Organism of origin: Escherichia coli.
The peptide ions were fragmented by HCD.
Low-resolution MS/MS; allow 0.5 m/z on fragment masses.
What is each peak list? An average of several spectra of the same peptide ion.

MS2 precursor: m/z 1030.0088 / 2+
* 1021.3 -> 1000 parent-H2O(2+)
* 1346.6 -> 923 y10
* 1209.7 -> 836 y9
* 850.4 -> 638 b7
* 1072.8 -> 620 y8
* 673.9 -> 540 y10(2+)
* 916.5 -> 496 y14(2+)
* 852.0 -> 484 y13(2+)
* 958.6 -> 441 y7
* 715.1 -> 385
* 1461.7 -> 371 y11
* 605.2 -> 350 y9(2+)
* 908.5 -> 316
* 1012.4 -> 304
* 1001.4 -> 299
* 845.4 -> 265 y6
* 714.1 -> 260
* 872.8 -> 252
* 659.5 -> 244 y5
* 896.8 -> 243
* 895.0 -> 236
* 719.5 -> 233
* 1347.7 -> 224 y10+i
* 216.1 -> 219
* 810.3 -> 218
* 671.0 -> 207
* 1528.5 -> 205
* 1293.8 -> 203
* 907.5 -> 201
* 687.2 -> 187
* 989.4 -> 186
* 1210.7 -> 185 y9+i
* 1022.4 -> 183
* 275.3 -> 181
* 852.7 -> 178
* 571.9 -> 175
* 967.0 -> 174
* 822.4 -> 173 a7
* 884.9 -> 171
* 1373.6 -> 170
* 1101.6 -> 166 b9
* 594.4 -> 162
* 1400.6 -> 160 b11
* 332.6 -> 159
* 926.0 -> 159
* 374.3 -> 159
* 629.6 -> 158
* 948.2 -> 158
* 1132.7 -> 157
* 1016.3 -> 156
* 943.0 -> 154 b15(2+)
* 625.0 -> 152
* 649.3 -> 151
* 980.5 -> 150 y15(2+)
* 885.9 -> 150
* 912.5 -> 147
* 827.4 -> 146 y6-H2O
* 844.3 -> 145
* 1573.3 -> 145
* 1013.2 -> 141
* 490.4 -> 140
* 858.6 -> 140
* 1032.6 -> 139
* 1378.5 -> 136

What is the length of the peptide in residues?
16 amino acid residues.

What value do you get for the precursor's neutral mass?
Neutral mass = 2 × (m/z − 1.00728) = 2058.003 Da.

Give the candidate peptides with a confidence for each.
1) VQEQLDHHNLWQLENR, 99%

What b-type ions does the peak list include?
b7, b9, b11 and b15.

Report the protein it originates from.
ATP-binding protein Uup (uup, P43672), residues 123 to 138.